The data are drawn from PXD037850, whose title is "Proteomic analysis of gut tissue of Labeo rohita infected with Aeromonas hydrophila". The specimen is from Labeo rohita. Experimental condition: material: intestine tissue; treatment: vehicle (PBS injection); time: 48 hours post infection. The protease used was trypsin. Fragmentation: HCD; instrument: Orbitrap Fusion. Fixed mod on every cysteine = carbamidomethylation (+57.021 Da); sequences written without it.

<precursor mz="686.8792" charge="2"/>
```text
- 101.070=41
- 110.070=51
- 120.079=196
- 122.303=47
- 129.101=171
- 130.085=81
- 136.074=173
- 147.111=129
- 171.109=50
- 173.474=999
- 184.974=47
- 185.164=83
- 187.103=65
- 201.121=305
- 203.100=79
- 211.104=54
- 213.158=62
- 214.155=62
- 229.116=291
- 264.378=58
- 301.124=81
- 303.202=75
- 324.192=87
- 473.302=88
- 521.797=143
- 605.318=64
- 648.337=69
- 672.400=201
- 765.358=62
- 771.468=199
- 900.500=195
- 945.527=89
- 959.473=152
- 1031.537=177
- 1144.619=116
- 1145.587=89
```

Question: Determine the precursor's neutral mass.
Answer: From (m/z − 1.00728) × 2 we get 1371.744 Da.

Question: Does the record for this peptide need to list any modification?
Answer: No modification to report.

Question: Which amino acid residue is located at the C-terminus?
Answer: Lysine, i.e. K.

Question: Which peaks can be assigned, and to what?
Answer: imm Q (101.07) | y1-H2O (129.10) | y1-NH3 (130.09) | y1 (147.11) | internal-VA (171.11) | internal-VL-CO (185.16) | a2 (201.12) | b2-H2O (211.10) | internal-VL (213.16) | b2 (229.12) | y3 (303.20) | b3-H2O (324.19) | y5 (473.30) | y7 (672.40) | y8 (771.47) | y9 (900.50) | y10 (1031.54) | y11 (1144.62)

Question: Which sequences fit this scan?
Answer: EVLMEVAQGLGVK
Estimated probability: 0.99
Other candidates: n/a

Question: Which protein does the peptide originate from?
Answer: Purine nucleoside phosphorylase (H4Q32_005270, A0ABQ8N341), residues 143 to 155.

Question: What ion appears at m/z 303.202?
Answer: The peak at m/z 303.202 belongs to y3, i.e. the last 3 residues (GVK), charge 1+.